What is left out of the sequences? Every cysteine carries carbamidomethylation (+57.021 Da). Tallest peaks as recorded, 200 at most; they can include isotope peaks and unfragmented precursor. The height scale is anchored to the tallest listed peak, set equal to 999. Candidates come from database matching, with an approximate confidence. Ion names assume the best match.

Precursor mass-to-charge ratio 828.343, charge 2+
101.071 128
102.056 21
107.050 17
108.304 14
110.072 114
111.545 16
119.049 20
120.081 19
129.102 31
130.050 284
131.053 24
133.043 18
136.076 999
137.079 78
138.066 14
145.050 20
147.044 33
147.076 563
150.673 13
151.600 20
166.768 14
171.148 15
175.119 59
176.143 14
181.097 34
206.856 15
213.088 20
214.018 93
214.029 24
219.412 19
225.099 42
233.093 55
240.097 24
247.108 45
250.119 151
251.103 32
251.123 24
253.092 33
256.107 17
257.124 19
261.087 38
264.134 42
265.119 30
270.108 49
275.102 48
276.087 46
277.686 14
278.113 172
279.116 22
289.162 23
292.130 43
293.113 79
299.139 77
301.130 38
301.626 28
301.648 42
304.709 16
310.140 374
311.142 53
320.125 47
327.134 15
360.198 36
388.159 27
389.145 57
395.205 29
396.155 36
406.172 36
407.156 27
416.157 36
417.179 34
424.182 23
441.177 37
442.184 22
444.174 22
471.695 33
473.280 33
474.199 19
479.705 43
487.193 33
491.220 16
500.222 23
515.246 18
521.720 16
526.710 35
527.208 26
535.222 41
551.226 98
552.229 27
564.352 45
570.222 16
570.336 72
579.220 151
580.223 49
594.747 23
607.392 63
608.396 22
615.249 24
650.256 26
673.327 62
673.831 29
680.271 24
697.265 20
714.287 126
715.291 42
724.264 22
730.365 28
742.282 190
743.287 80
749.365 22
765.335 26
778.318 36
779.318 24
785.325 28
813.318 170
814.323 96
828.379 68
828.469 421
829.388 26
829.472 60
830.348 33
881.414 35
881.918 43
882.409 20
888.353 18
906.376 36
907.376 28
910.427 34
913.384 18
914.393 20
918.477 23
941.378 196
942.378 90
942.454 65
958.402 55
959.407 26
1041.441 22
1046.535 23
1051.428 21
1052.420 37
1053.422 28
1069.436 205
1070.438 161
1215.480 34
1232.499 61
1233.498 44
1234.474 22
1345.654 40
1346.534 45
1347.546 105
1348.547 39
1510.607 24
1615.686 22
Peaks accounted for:
* 147.076 = y_1 +Q
* 310.140 = y_2 +Y
* 424.182 = y_3 +N
* 914.393 = y_7
* 327.134 = b_2 +YY
* 579.220 = b_4 +DH
* 742.282 = b_5 +Y
* 813.318 = b_6 +A
* 941.378 = b_7 +Q
* 1069.436 = b_8 +Q
* 535.222 = b_8^2
* 1232.499 = b_9 +Y
* 1346.534 = b_10 +N
* 130.050 = y_1-NH3
* 292.130 = y_2-H2O
* 293.113 = y_2-NH3
* 406.172 = y_3-H2O
* 570.222 = y_4-NH3
* 1051.428 = b_8-H2O
* 526.710 = b_8-NH3^2
* 1215.480 = b_9-NH3
* 299.139 = a_2
* 551.226 = a_4
* 714.287 = a_5
* 785.325 = a_6
* 913.384 = a_7
* 1041.441 = a_8
* 225.099 = internal DH-CO
* 250.119 = internal YN-CO
* 253.092 = internal DH
* 257.124 = internal QQ
* 278.113 = internal YN
* 301.130 = internal HY
* 416.157 = internal YDH
* 441.177 = internal YNY
* 487.193 = internal DHYA
* 491.220 = internal YAQQ
* 500.222 = internal HYAQ
* 101.071 = imm(Q)
* 110.072 = imm(H)
* 136.076 = imm(Y)
* 131.053 = y_1-NH3 iso1
* 137.079 = imm(Y) iso1
* 251.123 = internal YN-CO iso1
* 279.116 = internal YN iso1
* 311.142 = y_2 iso1
* 442.184 = internal YNY iso1
* 527.208 = b_8-NH3^2 iso1
* 552.229 = a_4 iso1
* 580.223 = b_4 iso1
* 715.291 = a_5 iso1
* 743.287 = b_5 iso1
* 814.323 = b_6 iso1
* 942.378 = b_7 iso1
* 1070.438 = b_8 iso1
* 1233.498 = b_9 iso1
Assignment: YYDHYAQQYNYQ
Match confidence: 99%
Next best: none
Mods: none
Cleavages seen: 9 of 11
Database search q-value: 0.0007
Residues the ladder does not order: D3-H4

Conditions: Taxon: Xenopus laevis. Conditions of this sample: material: calvaria bone (frontoparietal); time: stage NF60 (metamorphic tadpole). Digest: trypsin. Setup: Q Exactive HF-X, HCD.